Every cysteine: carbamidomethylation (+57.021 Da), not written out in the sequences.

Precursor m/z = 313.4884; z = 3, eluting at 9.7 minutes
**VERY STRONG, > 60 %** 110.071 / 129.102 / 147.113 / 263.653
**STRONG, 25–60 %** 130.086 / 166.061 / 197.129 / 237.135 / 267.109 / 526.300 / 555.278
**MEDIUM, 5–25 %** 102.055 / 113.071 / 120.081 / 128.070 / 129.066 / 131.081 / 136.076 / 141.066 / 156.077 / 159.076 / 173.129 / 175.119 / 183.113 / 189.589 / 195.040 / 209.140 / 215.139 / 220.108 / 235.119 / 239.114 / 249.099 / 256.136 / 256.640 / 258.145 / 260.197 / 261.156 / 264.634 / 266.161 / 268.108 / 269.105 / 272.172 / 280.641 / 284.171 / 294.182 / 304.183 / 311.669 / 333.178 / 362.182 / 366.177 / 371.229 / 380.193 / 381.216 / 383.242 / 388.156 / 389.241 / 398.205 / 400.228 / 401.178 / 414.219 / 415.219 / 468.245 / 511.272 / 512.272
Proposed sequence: HMHTVGEK, 90%
Modified residues: none
Elemental formula: C39H63N13O12S
Calculated monoisotopic mass: 937.4440 Da
Precursor mass error: -0.7 ppm
Bonds covered: 3 of 7
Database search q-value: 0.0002
Taxon: Homo sapiens
Peak identities: 102.055: immonium E; 110.071: immonium H; 129.102: y1-H2O; 130.086: y1-NH3; 147.113: y1; 258.145: y2-H2O; 269.105: b2; 333.178: y3; 388.156: b3-H2O; 415.219: y4-NH3

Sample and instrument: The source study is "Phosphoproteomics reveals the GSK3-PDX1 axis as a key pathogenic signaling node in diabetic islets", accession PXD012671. Species listed for the study: Homo sapiens and Mus musculus. Sample details: material: pancreatic islets. Digestion enzyme: trypsin. Peptides were fragmented with HCD and the spectra were recorded on Q Exactive.